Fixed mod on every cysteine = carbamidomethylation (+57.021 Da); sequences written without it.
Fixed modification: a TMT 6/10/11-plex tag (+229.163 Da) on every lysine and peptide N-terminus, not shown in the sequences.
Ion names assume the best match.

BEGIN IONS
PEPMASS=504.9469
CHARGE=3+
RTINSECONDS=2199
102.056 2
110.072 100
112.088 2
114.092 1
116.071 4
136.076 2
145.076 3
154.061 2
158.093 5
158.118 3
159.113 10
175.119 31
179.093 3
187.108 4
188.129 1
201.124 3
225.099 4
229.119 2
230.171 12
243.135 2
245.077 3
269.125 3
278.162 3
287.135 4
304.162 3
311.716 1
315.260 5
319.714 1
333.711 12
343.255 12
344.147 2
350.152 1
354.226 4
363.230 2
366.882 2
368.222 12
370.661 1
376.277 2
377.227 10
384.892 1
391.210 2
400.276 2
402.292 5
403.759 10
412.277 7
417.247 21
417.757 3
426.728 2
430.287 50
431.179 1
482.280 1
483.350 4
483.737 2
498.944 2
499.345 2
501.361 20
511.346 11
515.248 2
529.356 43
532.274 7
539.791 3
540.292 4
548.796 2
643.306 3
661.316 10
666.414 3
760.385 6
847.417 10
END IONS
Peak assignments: y1 +R = 175.12 | y2 +E = 304.16 | y3 +L = 417.25 | y4 +D = 532.27 | y5 +E = 661.32 | y6 +V = 760.39 | y7 +S = 847.42 | b1 +L = 343.26 | b2 +S = 430.29 | b3 +V = 529.36 | b4 +H = 666.41 | b4++ = 333.71 | b5++ +S = 377.23 | b8++ +VED = 548.80 | y1-NH3 = 158.09 | y2-NH3 = 287.14 | y4-NH3 = 515.25 | y5-H2O = 643.31 | y8-H2O++ = 483.74 | b2-H2O = 412.28 | b3-H2O = 511.35 | b5-H2O++ = 368.22 | b6-H2O++ = 417.76 | b7-H2O++ = 482.28 | b8-H2O++ = 539.79 | a1 = 315.26 | a2 = 402.29 | a3 = 501.36 | p-H2O+++ = 498.94 | internal SV-CO = 159.11 | internal SV = 187.11 | internal VE-CO = 201.12 | internal HS = 225.10 | internal VE = 229.12 | internal LE = 243.14 | internal ED = 245.08 | internal VED = 344.15 | internal SVED = 431.18 | Imm-E = 102.06 | Imm-H = 110.07 | Imm-R-NH3 = 112.09 | tag ion = 230.17 | b8-H2O++ 13C = 540.29
Interpretation: LSVHSVEDLER
Confidence in the match: very strong, 99%
Modified residues: only the fixed ones
Monoisotopic mass: 1511.8147 Da
Error: +2.8 ppm
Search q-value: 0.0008
Species: Mus musculus
Order not fixed by the main ion series: none

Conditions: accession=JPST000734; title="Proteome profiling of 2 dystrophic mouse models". Sample: Mus musculus. Conditions of this sample: strain: C57BL/6 background; material: tibialis anterior muscle; health: mixed: healthy and Duchenne muscular dystrophy models; time: 80 weeks of age; multiplexed genotypes: wild type, mdx, mdx52 (3 mice each); fraction: IEF fraction 66. Cleaved with trypsin. Acquired on Q Exactive with HCD.